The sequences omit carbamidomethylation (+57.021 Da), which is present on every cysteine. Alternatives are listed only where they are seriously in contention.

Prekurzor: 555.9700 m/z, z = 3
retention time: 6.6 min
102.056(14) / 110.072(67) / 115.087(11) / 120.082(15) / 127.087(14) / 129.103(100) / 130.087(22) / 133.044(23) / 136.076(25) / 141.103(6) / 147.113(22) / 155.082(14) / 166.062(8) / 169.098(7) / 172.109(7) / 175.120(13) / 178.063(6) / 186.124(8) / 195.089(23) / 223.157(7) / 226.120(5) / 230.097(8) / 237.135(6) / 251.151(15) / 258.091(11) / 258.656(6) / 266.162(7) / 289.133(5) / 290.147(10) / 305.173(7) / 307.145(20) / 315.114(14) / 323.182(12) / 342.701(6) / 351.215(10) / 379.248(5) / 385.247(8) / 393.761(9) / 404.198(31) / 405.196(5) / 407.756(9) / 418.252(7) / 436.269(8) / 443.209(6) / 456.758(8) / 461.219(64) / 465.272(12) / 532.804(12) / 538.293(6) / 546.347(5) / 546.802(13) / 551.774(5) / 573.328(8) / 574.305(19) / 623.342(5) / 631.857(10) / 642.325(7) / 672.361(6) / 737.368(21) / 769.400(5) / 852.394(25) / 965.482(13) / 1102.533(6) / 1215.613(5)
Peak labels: 147.113 [y1+ +K]; 307.145 [y2+ +C]; 404.198 [y3+ +P]; 461.219 [y4+ +G]; 574.305 [y5+ +I]; 737.368 [y6+ +Y]; 852.394 [y7+ +D]; 965.482 [y8+ +L]; 1102.533 [y9+ +H]; 551.774 [y9++]; 1215.613 [y10+ +L]; 672.361 [y11++ +K]; 769.400 [y13++ +GH]; 186.124 [b2+ +KG]; 323.182 [b3+ +H]; 351.215 [b6++ +KLH]; 407.756 [b7++ +L]; 465.272 [b8++ +D]; 546.802 [b9++ +Y]; 631.857 [b11++ +IG]; 129.103 [y1-H2O+]; 130.087 [y1-NH3+]; 289.133 [y2-H2O+]; 443.209 [y4-H2O+]; 169.098 [b2-NH3+]; 305.173 [b3-H2O+]; 546.347 [b5-H2O+]; 342.701 [b6-NH3++]; 456.758 [b8-NH3++]; 538.293 [b9-NH3++]; 623.342 [b11-NH3++]; 127.087 [internal GP-CO]; 155.082 [internal GP]; 195.089 [internal GH]; 223.157 [internal LH-CO]; 230.097 [internal PC-CO]; 251.151 [internal LH]; 258.091 [internal PC]; 266.162 [internal HK]; 315.114 [internal GPC]; 379.248 [internal HKL]; 436.269 [internal GHKL]; 110.072 [imm H]; 133.044 [imm C(cam)]; 136.076 [imm Y]
Ranking:
* KGHKLHLDYIGPCK (very strong, 99%)
Molecular formula: C75H120N22O19S
Error: +3.7 ppm
Explained intensity: 82%
Bonds covered: 13 of 13
Protein match: SPARC (SPARC, P09486)
Organism: Homo sapiens
Measured neutral mass: 1664.888 Da
Residues whose order the peaks leave open: none

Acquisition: This sample is of Homo sapiens origin. Primary human umbilical vein endothelial cells (HUVECs) were inflammatory stimulated, and their secretome was profiled by shotgun proteomics to find induced cytokines and chemokines. These candidates were then used to build a targeted MRM assay. This dataset holds the shotgun runs of supernatants from interleukin-1 beta stimulated cells. Sample conditions: strain: HUVEC (primary human umbilical vein endothelial cells); material: cell culture supernatant (secretome); treatment: interleukin-1 beta; method: shotgun LC-MS/MS, Q Exactive. Peptides were produced with trypsin as the protease. Dissociation method: HCD.